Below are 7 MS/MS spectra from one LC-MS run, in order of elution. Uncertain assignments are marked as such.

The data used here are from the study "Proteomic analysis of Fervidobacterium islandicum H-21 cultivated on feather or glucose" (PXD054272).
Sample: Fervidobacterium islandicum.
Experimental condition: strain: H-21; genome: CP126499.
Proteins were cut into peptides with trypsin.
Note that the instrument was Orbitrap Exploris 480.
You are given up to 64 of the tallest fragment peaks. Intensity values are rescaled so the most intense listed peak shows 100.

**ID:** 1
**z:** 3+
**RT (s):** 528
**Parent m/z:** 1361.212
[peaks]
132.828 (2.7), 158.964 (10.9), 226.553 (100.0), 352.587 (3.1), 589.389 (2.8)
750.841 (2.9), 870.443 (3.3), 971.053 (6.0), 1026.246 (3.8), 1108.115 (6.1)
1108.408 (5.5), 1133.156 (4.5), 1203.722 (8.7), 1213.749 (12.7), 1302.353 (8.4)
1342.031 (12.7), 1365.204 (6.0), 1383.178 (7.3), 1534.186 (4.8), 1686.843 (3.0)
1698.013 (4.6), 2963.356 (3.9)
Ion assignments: no ion series assigned
Suggested sequence: unknown

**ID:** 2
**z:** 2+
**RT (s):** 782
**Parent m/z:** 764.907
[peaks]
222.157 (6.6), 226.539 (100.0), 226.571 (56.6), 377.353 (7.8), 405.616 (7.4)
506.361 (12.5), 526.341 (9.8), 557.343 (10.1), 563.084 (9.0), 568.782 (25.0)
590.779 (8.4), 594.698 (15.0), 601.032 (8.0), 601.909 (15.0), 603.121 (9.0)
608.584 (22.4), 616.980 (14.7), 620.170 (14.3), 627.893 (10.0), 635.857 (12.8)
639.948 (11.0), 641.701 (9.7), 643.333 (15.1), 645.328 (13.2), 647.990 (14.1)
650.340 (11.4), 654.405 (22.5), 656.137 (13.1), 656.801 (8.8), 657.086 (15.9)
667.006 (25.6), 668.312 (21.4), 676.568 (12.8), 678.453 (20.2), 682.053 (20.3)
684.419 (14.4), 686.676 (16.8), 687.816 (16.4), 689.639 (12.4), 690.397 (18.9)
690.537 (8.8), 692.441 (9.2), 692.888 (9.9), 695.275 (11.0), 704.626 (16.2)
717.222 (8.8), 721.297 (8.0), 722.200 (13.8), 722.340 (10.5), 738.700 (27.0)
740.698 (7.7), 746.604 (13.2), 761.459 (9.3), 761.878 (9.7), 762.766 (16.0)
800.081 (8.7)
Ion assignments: no ion series assigned
Suggested sequence: unknown

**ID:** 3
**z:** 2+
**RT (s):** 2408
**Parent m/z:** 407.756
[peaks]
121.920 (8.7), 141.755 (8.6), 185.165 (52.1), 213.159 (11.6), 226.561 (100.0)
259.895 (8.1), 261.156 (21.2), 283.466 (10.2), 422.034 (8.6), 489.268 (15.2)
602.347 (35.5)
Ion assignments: 261.156 y(2)+, 489.268 y(4)+, 602.347 y(5)+, 213.159 b(2)+, 185.165 a(2)+
Suggested sequence: LVILDNK (confidence 0.75) or another sequence or form (confidence 0.25)

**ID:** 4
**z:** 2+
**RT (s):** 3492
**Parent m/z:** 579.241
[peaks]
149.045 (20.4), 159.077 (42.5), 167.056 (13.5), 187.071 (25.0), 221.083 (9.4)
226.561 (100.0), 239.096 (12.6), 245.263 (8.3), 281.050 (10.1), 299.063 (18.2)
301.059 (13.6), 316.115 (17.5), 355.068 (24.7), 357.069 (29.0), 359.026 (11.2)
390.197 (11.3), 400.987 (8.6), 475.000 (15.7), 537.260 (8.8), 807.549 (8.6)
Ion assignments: no ion series assigned
Suggested sequence: unassigned

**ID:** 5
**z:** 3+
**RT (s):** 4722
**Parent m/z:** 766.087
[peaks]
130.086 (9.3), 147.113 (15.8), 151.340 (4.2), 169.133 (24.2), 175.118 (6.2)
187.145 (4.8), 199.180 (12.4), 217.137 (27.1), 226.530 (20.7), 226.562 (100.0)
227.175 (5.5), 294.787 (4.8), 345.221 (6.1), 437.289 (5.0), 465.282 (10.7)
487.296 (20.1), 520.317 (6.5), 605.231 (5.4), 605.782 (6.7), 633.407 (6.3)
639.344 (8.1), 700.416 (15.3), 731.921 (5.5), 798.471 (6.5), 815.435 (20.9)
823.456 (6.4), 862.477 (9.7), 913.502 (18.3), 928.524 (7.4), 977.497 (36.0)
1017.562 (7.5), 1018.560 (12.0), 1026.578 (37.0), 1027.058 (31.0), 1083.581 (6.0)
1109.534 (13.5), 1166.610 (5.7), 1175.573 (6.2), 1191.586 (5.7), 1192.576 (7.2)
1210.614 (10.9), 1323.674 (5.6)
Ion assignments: 175.118 y(1)+, 345.221 y(3)+, 487.296 y(5)+, 700.416 y(7)+, 815.435 y(8)+, 928.524 y(9)+, 1026.578 y(21)++, 1017.562 y(21)-H2O++, 1083.581 y(22)-NH3++, 217.137 a(2)+
Suggested sequence: IMPIRVLGADGSGTLDNVAAGIR (confidence 0.90)
Matched intensity: 26%
Taxon: Fervidobacterium islandicum

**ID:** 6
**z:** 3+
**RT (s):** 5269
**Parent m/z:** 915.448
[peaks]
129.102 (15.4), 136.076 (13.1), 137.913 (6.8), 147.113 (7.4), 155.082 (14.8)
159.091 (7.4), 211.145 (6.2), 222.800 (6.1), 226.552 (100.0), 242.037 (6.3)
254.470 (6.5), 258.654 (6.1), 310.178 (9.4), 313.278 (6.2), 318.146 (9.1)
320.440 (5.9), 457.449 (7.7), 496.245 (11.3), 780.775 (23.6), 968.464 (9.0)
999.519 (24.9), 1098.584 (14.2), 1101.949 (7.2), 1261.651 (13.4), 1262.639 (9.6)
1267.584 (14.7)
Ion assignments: 147.113 y(1)+, 310.178 y(2)+, 496.245 y(4)+, 999.519 y(9)+, 1098.584 y(10)+, 1261.651 y(11)+, 211.145 b(2)+, 129.102 y(1)-H2O+, 318.146 internal PGY, 136.076 immonium Y, 159.091 immonium W
Suggested sequence: IPGYTYDSTGWNKYVGYGLIDAYK (confidence 0.90)
Matched intensity: 36%
Taxon: Fervidobacterium islandicum

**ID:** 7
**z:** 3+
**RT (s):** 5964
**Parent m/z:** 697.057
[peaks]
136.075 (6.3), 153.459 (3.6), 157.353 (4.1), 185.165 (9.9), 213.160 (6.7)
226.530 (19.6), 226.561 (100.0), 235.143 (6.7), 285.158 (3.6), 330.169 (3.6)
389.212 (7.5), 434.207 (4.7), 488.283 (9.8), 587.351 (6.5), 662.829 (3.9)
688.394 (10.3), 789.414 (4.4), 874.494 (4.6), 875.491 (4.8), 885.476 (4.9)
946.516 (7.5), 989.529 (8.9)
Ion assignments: 389.212 y(4)+, 488.283 y(5)+, 587.351 y(6)+, 688.394 y(7)+, 874.494 y(9)+, 989.529 y(10)+, 434.207 b(4)+, 789.414 b(7)+, 885.476 b(8)-NH3+, 235.143 a(2)+, 285.158 internal NGI, 136.075 immonium Y, 875.491 y(9)+ isotope
Suggested sequence: VYNGILEIVVDSVTVVGNAK (confidence 0.90)
Matched intensity: 34%
Taxon: Fervidobacterium islandicum